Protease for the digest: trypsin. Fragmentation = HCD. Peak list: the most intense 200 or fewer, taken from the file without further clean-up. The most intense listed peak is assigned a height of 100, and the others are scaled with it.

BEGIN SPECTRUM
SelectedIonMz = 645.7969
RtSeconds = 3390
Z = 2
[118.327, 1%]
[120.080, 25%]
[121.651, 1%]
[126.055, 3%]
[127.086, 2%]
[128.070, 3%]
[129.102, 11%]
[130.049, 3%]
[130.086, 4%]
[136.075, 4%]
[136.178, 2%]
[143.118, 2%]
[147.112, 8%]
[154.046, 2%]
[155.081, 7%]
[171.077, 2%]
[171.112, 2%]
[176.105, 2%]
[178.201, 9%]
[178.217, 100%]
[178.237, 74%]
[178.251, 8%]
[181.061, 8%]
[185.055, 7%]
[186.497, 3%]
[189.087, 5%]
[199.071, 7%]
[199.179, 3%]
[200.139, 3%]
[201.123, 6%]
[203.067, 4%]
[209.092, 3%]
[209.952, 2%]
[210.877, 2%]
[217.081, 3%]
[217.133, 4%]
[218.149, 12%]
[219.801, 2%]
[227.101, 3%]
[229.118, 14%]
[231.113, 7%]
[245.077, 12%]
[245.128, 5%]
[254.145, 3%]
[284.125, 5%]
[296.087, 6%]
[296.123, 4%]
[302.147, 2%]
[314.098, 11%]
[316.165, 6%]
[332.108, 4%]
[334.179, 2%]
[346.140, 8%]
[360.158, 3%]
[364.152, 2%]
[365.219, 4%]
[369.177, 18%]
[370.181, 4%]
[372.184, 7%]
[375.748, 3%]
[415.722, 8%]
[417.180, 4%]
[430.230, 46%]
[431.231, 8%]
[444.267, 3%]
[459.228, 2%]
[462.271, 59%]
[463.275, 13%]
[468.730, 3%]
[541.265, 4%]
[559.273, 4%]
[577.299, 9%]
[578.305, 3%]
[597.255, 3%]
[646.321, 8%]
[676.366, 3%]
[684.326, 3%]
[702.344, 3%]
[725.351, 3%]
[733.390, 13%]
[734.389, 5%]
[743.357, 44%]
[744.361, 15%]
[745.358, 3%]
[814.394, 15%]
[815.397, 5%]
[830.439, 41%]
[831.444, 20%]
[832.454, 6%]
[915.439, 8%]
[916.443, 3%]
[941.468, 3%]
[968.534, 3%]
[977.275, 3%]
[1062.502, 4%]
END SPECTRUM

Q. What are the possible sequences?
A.
#1 ESDEPGVDPFAK	99%

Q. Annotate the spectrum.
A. imm F 120.080, y1-18 129.102, y1-17 130.086, y1 147.112, a2 189.087, b2-18 199.071, y2-18 200.139, y2-17 201.123, b2 217.081, y2 218.149, EPG internal 284.125, b3-18 314.098, PFA internal 316.165, b3 332.108, y3 365.219, PGVD internal 369.177, PGVD internal iso1 370.181, y8^2+ 415.722, y4 462.271, y4 iso1 463.275, y5 577.299, y5 iso1 578.305, y6 676.366, y7 733.390, y7 iso1 734.389, y8 830.439, y8 iso1 831.444, y8 iso2 832.454, y9-18 941.468
Probably co-isolated: LDFTAPSEPGEK [z=2] - b2 229.118, y4 430.230, y5 559.273, y7 743.357, y8 814.394, y9 915.439, y10 1062.502